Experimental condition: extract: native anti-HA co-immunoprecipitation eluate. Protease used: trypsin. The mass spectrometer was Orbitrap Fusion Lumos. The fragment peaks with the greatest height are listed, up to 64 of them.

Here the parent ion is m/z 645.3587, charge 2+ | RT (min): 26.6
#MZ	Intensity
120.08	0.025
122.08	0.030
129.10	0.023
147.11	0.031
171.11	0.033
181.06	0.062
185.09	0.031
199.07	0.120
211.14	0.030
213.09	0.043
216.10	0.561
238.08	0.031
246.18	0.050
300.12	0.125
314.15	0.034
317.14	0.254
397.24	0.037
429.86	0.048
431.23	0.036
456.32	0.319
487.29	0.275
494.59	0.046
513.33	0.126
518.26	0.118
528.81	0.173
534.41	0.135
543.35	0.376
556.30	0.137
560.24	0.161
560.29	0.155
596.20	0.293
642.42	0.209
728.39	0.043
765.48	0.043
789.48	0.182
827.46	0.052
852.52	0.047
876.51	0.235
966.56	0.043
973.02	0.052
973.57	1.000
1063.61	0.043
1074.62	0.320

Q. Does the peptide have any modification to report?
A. No reportable modification.

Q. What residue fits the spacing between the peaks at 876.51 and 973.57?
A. Gap of 97.06 observed, consistent with residue mass 97.05 for proline (P).

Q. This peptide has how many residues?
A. It has 12 residues.

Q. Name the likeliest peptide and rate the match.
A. SQTPSFVSPIVK
Confidence: 0.99

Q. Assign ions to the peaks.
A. 120.08 (immonium F) | 129.10 (y1-H2O) | 147.11 (y1) | 185.09 (PS internal) | 199.07 (b2-NH3) | 211.14 (PI internal) | 216.10 (b2) | 246.18 (y2) | 300.12 (b3-NH3) | 317.14 (b3) | 397.24 (VSPI internal) | 431.23 (PSFV internal) | 456.32 (y4) | 487.29 (y9²⁺) | 518.26 (PSFVS internal) | 528.81 (y10-H2O²⁺) | 543.35 (y5) | 642.42 (y6) | 789.48 (y7) | 876.51 (y8) | 973.57 (y9) | 1074.62 (y10)

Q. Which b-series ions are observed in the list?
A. b2 and b3.

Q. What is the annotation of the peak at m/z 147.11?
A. Peak at m/z 147.11, assigned y1: the last residue (K), charge 1+.